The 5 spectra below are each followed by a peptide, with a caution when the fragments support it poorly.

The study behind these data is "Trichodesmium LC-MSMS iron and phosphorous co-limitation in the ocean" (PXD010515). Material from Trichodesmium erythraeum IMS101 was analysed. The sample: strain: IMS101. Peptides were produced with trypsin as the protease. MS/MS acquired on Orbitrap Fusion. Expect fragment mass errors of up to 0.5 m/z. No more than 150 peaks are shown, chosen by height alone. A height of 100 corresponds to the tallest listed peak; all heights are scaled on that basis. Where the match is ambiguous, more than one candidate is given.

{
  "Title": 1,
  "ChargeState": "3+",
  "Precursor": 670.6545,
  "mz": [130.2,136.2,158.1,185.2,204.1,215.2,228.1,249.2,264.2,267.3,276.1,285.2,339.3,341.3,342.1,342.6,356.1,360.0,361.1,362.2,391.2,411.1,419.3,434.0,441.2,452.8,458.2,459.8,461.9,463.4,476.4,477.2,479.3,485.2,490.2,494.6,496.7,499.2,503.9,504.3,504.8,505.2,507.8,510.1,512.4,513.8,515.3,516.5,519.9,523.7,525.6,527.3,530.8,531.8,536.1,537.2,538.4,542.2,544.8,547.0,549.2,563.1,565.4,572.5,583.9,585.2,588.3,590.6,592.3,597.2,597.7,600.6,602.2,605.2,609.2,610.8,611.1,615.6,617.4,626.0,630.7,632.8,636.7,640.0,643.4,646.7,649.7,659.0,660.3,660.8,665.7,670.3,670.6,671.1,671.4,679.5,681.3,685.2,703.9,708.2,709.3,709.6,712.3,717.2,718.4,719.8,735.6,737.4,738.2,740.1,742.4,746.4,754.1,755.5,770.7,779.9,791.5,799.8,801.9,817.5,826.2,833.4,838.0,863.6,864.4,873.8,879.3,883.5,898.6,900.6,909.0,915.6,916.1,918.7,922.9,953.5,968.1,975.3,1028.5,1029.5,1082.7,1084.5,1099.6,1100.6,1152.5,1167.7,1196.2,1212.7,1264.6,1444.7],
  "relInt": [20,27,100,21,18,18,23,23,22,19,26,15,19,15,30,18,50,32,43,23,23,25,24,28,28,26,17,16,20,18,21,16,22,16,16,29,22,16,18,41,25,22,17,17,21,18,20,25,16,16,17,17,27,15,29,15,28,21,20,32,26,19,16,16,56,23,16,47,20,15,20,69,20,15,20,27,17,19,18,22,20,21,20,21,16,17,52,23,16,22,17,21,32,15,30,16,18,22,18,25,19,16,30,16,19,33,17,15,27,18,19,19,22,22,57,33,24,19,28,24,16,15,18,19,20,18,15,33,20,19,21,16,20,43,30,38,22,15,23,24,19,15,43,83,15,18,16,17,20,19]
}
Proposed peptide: not identified

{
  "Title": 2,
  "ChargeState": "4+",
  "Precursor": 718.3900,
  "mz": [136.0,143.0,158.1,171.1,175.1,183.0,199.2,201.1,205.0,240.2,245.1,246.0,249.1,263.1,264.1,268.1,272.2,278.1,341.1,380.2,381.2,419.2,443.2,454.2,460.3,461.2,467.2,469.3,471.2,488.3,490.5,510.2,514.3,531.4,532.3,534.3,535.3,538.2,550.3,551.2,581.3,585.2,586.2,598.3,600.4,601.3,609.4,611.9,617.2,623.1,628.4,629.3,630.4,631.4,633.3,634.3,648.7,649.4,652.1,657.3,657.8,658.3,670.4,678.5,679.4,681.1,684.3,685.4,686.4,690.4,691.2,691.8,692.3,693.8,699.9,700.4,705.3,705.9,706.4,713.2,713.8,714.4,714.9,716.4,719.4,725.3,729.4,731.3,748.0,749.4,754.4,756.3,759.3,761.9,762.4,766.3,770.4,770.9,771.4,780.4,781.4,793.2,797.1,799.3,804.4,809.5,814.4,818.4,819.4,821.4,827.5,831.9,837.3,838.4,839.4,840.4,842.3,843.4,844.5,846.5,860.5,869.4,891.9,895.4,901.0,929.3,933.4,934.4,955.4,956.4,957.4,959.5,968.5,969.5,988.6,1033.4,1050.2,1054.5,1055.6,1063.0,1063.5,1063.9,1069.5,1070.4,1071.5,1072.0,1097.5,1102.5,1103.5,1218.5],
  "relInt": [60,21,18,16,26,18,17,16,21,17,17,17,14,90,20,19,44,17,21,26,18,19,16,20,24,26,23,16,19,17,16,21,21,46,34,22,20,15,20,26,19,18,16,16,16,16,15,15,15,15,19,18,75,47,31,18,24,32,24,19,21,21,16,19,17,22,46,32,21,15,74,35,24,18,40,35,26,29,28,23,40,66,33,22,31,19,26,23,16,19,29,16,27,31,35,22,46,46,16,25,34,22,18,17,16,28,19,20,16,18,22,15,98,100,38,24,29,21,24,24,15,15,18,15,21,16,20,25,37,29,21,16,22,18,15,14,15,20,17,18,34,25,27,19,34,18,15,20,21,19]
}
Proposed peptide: unidentified

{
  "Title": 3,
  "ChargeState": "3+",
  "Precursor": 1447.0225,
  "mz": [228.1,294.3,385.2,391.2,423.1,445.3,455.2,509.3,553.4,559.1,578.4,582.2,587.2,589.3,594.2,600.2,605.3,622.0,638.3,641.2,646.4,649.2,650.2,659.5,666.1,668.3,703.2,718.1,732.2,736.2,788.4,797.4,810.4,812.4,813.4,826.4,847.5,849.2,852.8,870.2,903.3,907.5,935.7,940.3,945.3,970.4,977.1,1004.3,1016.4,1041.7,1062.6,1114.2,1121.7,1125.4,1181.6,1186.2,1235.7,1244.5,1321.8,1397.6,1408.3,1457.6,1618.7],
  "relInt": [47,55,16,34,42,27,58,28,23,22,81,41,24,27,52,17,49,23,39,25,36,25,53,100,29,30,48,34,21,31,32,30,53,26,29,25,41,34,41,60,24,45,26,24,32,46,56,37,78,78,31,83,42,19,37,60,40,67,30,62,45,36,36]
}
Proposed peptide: unknown

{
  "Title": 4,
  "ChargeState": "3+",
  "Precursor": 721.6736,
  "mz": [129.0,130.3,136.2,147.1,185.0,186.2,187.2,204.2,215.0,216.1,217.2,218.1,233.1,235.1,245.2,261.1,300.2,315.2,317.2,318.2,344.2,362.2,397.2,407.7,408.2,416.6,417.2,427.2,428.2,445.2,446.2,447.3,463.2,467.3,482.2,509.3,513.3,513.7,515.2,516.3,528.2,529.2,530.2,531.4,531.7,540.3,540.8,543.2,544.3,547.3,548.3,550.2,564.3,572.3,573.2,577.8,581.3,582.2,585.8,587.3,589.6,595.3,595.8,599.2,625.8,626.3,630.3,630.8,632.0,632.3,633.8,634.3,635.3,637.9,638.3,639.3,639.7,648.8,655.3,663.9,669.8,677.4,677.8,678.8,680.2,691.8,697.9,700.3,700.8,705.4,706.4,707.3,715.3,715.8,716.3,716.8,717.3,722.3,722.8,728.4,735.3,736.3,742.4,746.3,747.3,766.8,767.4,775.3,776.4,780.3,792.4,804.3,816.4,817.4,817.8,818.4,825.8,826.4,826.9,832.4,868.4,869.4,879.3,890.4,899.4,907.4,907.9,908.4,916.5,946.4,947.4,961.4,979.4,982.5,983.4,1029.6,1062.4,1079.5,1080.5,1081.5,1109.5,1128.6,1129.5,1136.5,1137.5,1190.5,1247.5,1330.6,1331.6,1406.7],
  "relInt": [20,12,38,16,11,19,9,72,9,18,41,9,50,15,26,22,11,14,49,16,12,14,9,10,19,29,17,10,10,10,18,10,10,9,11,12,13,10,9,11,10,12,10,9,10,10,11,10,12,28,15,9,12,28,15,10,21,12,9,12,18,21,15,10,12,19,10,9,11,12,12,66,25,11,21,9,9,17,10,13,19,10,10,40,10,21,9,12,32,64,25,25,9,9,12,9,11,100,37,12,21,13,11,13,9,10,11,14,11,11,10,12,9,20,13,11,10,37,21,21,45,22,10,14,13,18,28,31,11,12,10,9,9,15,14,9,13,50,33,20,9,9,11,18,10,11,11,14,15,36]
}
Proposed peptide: unassigned

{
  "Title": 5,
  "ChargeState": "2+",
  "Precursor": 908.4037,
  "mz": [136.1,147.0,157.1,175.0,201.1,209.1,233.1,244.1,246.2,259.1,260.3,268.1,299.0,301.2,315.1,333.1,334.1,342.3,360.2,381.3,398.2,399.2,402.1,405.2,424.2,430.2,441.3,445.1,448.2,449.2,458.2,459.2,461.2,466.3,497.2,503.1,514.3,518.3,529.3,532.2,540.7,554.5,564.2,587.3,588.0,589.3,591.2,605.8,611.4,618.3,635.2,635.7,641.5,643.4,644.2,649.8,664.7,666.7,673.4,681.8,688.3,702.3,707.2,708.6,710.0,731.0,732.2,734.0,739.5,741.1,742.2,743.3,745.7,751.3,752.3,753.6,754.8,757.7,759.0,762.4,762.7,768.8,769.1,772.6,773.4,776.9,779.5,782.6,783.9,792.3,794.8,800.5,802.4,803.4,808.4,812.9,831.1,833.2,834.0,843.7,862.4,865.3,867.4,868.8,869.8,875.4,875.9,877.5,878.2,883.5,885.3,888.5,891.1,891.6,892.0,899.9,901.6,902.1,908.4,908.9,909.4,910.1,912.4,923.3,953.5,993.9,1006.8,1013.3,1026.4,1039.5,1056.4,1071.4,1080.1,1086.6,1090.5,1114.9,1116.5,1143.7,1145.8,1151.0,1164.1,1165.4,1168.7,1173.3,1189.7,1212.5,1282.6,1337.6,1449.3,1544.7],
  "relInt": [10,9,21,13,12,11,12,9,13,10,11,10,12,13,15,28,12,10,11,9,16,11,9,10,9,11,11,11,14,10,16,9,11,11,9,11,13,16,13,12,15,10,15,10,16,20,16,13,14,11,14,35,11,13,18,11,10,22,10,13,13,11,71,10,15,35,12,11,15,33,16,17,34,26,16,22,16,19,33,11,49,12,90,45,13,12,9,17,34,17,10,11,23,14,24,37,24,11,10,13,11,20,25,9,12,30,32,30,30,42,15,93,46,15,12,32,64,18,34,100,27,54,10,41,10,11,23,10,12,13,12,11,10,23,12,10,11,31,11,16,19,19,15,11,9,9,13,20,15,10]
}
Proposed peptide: no confident match